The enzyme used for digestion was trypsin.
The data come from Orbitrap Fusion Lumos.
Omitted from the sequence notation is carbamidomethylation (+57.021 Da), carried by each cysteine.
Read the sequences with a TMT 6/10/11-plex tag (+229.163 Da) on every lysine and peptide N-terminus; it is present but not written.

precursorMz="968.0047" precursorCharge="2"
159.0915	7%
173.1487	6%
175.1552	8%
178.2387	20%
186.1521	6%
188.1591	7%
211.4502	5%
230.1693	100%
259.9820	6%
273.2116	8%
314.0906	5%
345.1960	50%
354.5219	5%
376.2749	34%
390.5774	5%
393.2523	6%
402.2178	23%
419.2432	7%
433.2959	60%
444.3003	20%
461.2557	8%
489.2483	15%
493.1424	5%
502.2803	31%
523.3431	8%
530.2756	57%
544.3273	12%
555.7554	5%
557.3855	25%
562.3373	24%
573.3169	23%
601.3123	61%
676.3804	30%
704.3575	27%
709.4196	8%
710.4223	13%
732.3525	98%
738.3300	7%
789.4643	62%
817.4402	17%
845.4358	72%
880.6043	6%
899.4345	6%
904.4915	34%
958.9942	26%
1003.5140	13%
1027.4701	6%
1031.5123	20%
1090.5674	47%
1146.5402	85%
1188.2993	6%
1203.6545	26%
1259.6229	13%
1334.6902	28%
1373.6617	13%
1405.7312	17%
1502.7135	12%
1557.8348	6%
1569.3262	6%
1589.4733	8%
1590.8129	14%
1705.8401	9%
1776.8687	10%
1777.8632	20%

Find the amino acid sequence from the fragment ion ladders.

The neutral mass is 1933.995 Da for the 2+ precursor at m/z 968.0047.

Starting from water plus a proton (19.018), the y series reads from the C-terminus:
y1 376.2749: +357.2571 = K(+229.16)
y2 433.2959: +57.0210 = G
y3 562.3373: +129.0414 = E
y4 676.3804: +114.0431 = N
y5 789.4643: +113.0839 = L/I
y6 904.4915: +115.0272 = D
y7 1090.5674: +186.0759 = W
y8 1203.6545: +113.0871 = L/I
y9 1334.6902: +131.0357 = M
y10 1405.7312: +71.0410 = A
y12 1590.8129: +185.0817 = a gap (could be A + N, or G + Q, in either order)
Between the last y ion and the whole peptide (MH+): 344.19 = D with the terminal +229.16

b-ion ladder, read starting at the N-terminus, from a single proton (1.007):
b1 345.1960: +344.1887 = D with the terminal +229.16
b2 402.2178: +57.0218 = G
b3 530.2756: +128.0578 = Q
b4 601.3123: +71.0367 = A
b5 732.3525: +131.0402 = M
b6 845.4358: +113.0833 = L/I
b7 1031.5123: +186.0765 = W
b8 1146.5402: +115.0279 = D
b9 1259.6229: +113.0827 = L/I
b10 1373.6617: +114.0388 = N
b11 1502.7135: +129.0518 = E
MH+ - H2O - last b ion: 414.28 = a gap (could be G + K(+229.16), in either order)

The peptide in the match is DGQAMLWDLNEGK, at 1933.997 Da by calculation. The ladders do not distinguish L from I.

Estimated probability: 99%
What each peak is:
230.1693	whole tag
732.3525	b5
1146.5402	b8
845.4358	b6
789.4643	y5
601.3123	b4
433.2959	y2
530.2756	b3
345.1960	b1
1090.5674	y7
904.4915	y6
376.2749	y1
502.2803	a3
676.3804	y4
1334.6902	y9
704.3575	a5
958.9942	prec-18(2+)
1203.6545	y8
562.3373	y3
402.2178	b2
573.3169	a4
1031.5123	b7
1405.7312	y10
817.4402	a6
1590.8129	y12
1259.6229	b9
1003.5140	a7
1373.6617	b10
1502.7135	b11
544.3273	y3-18
159.0915	imm. W